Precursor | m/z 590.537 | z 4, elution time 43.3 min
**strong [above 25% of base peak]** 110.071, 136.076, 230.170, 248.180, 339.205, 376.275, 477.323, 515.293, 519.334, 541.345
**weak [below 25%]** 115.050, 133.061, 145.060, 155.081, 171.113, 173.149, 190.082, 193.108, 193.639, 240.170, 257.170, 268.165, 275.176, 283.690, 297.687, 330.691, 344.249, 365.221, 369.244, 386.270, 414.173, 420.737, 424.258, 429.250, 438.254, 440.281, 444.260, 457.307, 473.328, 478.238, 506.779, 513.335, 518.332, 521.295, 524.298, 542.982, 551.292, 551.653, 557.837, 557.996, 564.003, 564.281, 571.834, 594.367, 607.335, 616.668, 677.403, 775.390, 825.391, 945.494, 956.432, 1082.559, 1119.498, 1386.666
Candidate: [TMT6plex]-RAHT[Phospho]PTPGIYMGRPTHSGGG [0.99]
Calculated monoisotopic mass: 2358.1255 Da
Share of listed intensity explained: 53%
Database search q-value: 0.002
Protein: Transformer-2 protein homolog alpha (TRA2A, Q13595)
Location: 199-218
Species: Homo sapiens
Neutral mass: 2358.119 Da
Termini: one end was not made by the enzyme
Residues the ladder does not order: T4-T6, P7-G8, G12-T15, H16-S17
Peaks accounted for:
110.071: imm. H
115.050: y2-H2O+
133.061: y2+
136.076: imm. Y
145.060: int SG
155.081: int PG
171.113: int GI
190.082: y3+
193.639: b1++
230.170: intact tag
268.165: int PGI
297.687: b3++
339.205: b4-H3PO4++
386.270: b1+
414.173: y5+
438.254: b6-H3PO4++
440.281: b2-NH3+
457.307: b2+
478.238: b6-H2O++
515.293: b8-H3PO4++
564.281: b8++
571.834: b9-H3PO4++
594.367: b3+
677.403: b4-H3PO4+
825.391: y9+
956.432: y10+
1119.498: y11+
1386.666: y14+

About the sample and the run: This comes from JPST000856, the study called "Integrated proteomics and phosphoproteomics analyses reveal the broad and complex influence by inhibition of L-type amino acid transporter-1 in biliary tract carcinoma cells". The sample is from Homo sapiens. Recorded for this sample: strain: HuCCT1; material: biliary tract cancer cells; extract: IMAC phosphopeptide enrichment. Proteolysis was carried out with trypsin. Instrument | Q Exactive.